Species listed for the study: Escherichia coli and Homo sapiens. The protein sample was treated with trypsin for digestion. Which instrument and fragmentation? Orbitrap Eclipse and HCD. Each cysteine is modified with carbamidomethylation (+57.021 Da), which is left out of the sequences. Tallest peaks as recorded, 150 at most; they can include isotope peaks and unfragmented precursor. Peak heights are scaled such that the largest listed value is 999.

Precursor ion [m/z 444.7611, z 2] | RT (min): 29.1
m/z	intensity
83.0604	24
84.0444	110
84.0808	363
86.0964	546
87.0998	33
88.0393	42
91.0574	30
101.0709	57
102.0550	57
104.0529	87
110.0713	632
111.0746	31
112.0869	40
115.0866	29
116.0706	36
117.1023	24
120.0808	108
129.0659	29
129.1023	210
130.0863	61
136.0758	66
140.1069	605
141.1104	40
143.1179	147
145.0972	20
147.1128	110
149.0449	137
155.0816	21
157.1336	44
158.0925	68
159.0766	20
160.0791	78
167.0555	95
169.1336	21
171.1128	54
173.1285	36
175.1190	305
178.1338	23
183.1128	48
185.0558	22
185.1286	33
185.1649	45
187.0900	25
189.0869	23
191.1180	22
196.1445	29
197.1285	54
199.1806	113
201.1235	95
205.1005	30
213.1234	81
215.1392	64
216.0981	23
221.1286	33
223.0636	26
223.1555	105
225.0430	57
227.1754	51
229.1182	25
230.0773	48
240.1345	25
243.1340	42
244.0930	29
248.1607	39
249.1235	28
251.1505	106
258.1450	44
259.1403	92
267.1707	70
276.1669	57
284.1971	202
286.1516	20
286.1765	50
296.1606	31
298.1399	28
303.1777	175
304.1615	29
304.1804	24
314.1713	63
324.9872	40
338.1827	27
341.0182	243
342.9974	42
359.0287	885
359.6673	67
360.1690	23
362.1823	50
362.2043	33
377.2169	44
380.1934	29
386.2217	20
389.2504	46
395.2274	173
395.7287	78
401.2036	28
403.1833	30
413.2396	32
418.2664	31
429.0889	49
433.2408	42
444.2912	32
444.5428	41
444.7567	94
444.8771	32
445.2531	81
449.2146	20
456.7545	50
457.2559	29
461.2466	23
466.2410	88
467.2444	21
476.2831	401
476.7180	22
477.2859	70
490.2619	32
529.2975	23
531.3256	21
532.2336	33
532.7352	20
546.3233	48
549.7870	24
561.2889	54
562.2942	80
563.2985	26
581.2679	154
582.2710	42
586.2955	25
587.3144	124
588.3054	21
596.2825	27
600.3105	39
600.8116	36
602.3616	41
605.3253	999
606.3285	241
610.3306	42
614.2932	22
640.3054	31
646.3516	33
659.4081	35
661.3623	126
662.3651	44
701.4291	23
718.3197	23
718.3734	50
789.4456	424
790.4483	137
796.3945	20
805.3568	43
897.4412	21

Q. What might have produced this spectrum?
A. VK(prop)ESITR
Match confidence: fairly confident, 90%

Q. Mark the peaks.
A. Imm-E-H2O 84.0444 | Imm-L/I 86.0964 | Imm-L/I isotope 87.0998 | Imm-E 102.0550 | Imm-R-NH3 112.0869 | y1-NH3 158.0925 | y1 175.1190 | y2-NH3 259.1403 | b2-NH3 267.1707 | y2 276.1669 | b2 284.1971 | y6-H2O++ 386.2217 | y3 389.2504 | y6++ 395.2274 | y6++ isotope 395.7287 | internal K(prop)ES 401.2036 | b3 413.2396 | y4 476.2831 | y4 isotope 477.2859 | y5-H2O 587.3144 | y5 605.3253 | y5 isotope 606.3285 | y6 789.4456 | y6 isotope 790.4483

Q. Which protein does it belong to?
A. Filamin-A (FLNA, P21333, Homo sapiens), residues 2140 to 2146 (not unique: other genes encoding it, 1).

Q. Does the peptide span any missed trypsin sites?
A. None present.

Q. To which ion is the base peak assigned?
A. The peak at m/z 605.3253 is the ion y5, which here means the last 5 residues (ESITR), charge 1+.

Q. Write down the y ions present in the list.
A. y1, y2, y3, y4, y5 and y6.